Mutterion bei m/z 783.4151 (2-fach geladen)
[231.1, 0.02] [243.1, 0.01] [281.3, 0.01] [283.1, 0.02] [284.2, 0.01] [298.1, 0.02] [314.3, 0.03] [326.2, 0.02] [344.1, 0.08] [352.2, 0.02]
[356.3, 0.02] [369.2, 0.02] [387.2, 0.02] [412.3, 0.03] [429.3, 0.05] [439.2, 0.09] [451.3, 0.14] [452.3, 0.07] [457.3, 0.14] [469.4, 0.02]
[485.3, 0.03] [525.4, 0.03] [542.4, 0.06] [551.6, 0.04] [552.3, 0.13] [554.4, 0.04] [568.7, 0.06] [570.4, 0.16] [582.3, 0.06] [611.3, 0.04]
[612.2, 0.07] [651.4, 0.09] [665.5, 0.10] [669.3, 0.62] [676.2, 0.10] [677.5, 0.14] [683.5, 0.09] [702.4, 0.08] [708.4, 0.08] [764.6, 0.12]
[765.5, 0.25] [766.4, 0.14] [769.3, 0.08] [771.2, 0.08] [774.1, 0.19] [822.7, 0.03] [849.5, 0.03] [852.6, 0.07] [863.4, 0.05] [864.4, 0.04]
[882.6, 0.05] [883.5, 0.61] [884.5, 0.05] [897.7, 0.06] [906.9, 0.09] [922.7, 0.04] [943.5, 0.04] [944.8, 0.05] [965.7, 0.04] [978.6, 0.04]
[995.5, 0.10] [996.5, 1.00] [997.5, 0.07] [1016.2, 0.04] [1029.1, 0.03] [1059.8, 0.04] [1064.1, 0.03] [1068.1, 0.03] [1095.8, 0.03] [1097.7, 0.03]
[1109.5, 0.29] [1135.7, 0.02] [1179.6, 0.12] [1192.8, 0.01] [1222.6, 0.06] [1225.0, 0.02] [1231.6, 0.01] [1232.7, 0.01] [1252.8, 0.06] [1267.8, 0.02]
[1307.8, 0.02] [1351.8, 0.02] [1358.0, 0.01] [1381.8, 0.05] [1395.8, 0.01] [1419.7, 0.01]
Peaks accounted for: 314.3 (y2 +ER[Label:13C(6)15N(4)]); 451.3 (y3 +H); 582.3 (y4 +M); 669.3 (y5 +S); 883.5 (y7 +VD); 996.5 (y8 +L); 1109.5 (y9 +I); 344.1 (b3 +LTE); 457.3 (b4 +L); 570.4 (b5 +I); 683.5 (b6 +L); 897.7 (b8 +VD); 1252.8 (b11 +SMH); 1381.8 (b12 +E); 651.4 (y5-H2O); 978.6 (y8-H2O); 326.2 (b3-H2O); 439.2 (b4-H2O); 552.3 (b5-H2O); 665.5 (b6-H2O); 764.6 (b7-H2O); 765.5 (b7-NH3); 1097.7 (b10-H2O); 429.3 (a4); 542.4 (a5); 884.5 (y7 M+1); 997.5 (y8 M+1)
Peptide call: LTELILVDSMHER[Label:13C(6)15N(4)] (confidence 0.99)
Molecular formula: C61[13C]6H114N14[15N]4O22S
Theoretical neutral mass: 1564.8158 Da
Mass error: -0.1 ppm
Share of listed intensity explained: 63%
Backbone bonds with an ion: 9 of 12
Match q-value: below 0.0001
Measured neutral mass: 1564.816 Da

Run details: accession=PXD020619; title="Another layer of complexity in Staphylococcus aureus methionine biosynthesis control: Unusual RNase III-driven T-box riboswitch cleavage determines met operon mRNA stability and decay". This sample is of Staphylococcus aureus subsp. aureus str. Newman origin. Glass-bead lysis, TCEP reduction, iodoacetamide alkylation, tryptic in-solution digest, C18 ZipTip desalting; nanoLC (20 cm C18, 180 min acetonitrile gradient) on Orbitrap Elite/Velos Pro, full scan at 60,000 resolution, top-20 CID MS/MS in ion trap. Sample details: strain: Newman; material: cells; medium: chemically defined medium without methionine; treatment: methionine addition after methionine deprivation; dose: 10 mM methionine. Digested with trypsin. The fragment scans are low resolution (about ±0.5 m/z).